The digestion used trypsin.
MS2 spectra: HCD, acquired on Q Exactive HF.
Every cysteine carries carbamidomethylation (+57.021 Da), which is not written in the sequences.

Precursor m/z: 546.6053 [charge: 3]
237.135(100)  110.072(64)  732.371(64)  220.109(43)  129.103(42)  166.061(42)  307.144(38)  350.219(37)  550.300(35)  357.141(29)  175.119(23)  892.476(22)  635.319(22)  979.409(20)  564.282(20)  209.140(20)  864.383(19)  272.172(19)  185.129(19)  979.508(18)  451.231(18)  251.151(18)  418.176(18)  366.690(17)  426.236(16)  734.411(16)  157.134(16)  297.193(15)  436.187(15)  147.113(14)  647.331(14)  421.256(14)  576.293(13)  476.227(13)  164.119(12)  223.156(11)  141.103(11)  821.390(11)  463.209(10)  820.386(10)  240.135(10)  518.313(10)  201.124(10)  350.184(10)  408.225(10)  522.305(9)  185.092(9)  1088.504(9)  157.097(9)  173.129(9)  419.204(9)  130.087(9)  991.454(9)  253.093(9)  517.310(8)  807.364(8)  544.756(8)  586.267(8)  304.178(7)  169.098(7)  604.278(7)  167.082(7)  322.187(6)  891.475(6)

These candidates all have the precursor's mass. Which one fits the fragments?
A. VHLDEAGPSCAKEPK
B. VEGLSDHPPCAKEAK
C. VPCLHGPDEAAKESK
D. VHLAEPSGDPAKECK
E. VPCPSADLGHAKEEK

D: VHLAEPSGDPAKECK.

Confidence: 99%
What each peak is: immonium H (110.072), y1-H2O (129.103), y1-NH3 (130.087), internal-PA-CO (141.103), y1 (147.113), internal-PS-CO (157.097), internal-LA-CO (157.134), internal-PS-H2O (167.082), internal-PA (169.098), internal-PS (185.092), internal-LA (185.129), a2 (209.140), internal-HL-CO (223.156), b2 (237.135), internal-HL (251.151), internal-PAK (297.193), y2 (307.144), internal-HLA (322.187), b3 (350.219), internal-PSGD (357.141), y6^2 (366.690), y3-H2O (418.176), b4 (421.256), internal-PAKE (426.236), y3 (436.187), internal-HLAE (451.231), a5 (522.305), y10^2 (544.756), b5 (550.300), y4 (564.282), internal-PAKEC (586.267), y5 (635.319), y6 (732.371), y9 (991.454), y10 (1088.504)